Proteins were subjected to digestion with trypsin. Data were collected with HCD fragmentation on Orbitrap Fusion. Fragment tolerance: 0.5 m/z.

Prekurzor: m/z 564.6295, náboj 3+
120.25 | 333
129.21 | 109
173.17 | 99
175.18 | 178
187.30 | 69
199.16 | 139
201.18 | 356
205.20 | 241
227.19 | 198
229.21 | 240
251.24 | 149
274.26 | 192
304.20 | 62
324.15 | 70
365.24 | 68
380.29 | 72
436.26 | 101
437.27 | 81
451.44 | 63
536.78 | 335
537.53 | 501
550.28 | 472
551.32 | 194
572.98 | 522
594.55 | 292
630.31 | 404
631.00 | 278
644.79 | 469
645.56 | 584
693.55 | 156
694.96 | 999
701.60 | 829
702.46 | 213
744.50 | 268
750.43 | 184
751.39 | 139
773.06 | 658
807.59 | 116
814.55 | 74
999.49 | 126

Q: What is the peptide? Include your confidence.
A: FGVEDGSVAGLRTEVR, probability 0.99

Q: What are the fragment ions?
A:
120.25 imm. F
175.18 y(1)
187.30 b(2)-H2O
205.20 b(2)
274.26 y(2)
304.20 b(3)
572.98 y(11) 2+
630.31 y(12) 2+
645.56 b(13) 2+
694.96 y(13) 2+
744.50 y(14) 2+
750.43 b(15)-H2O 2+
773.06 y(15) 2+

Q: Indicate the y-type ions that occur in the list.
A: y1, y2, y11, y12, y13, y14 and y15.

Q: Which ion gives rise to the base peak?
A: Peak at m/z 694.96, assigned y(13) 2+: the last 13 residues (EDGSVAGLRTEVR), charge 2+.

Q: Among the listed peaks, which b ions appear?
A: b2, b3 and b13.